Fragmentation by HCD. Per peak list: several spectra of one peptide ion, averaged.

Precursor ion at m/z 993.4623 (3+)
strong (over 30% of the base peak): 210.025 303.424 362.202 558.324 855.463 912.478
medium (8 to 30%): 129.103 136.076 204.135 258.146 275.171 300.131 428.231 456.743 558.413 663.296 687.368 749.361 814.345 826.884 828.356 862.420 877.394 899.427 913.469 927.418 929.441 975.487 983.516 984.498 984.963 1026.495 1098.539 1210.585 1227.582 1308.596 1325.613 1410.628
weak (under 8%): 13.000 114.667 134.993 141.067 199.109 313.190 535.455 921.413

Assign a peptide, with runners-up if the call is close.
LSGMYEFVVNDAPEQAEDAGPAEPVSAGK
Match confidence: 0.99

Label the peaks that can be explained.
129.103 is y1-H2O; 136.076 is Y immonium; 204.135 is y2; 258.146 is b3; 275.171 is y3; 313.190 is int(VVN); 362.202 is y4; 428.231 is y9^2+; 456.743 is y10^2+; 558.324 is y6; 687.368 is y7; 826.884 is y17^2+; 828.356 is b7; 855.463 is y9; 862.420 is y18^2+; 899.427 is a8; 912.478 is y10; 913.469 is y10 isotope; 927.418 is b8; 983.516 is y11; 1026.495 is b9; 1098.539 is y12; 1227.582 is y13; 1308.596 is b12-H2O

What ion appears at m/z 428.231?
The peak at m/z 428.231 is y9^2+: the last 9 residues (PAEPVSAGK), charge 2+.

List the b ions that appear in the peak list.
b3, b7, b8 and b9.